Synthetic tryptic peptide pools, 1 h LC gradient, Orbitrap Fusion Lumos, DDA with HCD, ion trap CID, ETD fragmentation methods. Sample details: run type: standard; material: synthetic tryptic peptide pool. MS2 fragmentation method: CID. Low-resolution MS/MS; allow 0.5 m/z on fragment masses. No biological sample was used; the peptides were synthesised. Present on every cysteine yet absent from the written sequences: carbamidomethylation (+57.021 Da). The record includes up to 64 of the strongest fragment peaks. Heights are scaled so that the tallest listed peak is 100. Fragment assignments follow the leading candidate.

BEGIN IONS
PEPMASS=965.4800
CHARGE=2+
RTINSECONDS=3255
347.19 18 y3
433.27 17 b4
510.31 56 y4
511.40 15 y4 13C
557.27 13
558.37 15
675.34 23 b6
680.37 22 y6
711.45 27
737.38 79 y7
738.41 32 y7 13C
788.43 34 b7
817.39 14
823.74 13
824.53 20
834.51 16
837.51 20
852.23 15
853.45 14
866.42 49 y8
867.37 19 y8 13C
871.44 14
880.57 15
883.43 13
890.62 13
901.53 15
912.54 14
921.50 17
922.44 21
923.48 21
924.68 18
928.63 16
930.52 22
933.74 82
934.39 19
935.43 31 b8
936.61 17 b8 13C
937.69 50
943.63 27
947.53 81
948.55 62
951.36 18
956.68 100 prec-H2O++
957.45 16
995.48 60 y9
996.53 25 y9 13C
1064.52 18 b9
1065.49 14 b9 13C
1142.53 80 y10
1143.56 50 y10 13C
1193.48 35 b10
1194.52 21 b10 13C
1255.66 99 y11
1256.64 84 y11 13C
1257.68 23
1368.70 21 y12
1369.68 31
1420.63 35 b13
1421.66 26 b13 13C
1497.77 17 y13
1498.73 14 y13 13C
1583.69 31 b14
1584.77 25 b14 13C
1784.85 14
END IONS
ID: FGLDEILM[Oxidation]EEGGIYSLK [high]
Modifications: oxidation on M8; Monoisotopic mass: 1928.9441 Da; Intensity explained: 60%; Bond coverage: 10 of 16; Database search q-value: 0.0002; Neutral mass: 1928.945 Da; Peptide ends: one end was not made by the enzyme